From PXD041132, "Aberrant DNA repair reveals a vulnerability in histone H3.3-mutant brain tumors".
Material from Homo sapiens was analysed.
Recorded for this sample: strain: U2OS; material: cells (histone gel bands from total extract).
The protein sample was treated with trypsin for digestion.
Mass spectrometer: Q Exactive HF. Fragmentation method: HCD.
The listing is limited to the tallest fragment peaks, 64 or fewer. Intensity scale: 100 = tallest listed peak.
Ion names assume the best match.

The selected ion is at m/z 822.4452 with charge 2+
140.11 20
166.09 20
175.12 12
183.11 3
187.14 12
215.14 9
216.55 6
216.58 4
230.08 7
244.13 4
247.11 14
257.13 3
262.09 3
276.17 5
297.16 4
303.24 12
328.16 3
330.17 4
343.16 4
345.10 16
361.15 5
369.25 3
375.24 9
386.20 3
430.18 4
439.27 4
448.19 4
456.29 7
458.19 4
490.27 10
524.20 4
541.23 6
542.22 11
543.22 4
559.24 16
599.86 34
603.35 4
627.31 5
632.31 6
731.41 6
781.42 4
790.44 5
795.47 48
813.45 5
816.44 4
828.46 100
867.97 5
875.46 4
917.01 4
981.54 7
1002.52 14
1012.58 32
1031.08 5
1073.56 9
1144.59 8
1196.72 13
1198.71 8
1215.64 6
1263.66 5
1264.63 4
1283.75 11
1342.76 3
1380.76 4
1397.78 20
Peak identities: {"175.12": "y1 +R", "276.17": "y2 +T", "375.24": "y3 +V", "490.27": "y4 +D", "603.35": "y5 +L", "731.41": "y6 +Q", "828.46": "y7 +P", "1012.58": "y8 +K[Propionyl]", "1196.72": "y9 +K[Propionyl]", "1283.75": "y10 +S", "1397.78": "y11 +N", "247.11": "b2 +VM[Oxidation]", "361.15": "b3 +N", "448.19": "b4 +S", "632.31": "b5 +K[Propionyl]", "816.44": "b6 +K[Propionyl]", "1380.76": "y11-NH3", "183.11": "b2-CH4SO", "297.16": "b3-CH4SO", "430.18": "b4-H2O", "790.44": "precursor-CH4SO^2", "813.45": "precursor-H2O^2", "262.09": "internal-M[Oxidation]N", "369.25": "internal-K[Propionyl]K[Propionyl]", "386.20": "internal-NSK[Propionyl]"}
Likeliest peptide: VM[Oxidation]NSK[Propionyl]K[Propionyl]PQLDVTR (confidence 0.90)
Formula: C70H122N20O23S
Calculated monoisotopic mass: 1642.8712 Da
Precursor mass error: +2.8 ppm
Matched intensity: 45%
Bonds covered: 11 of 12
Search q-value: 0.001
Organism: Homo sapiens
Measured neutral mass: 1642.876 Da
Order not shown by the fragments: V1-M2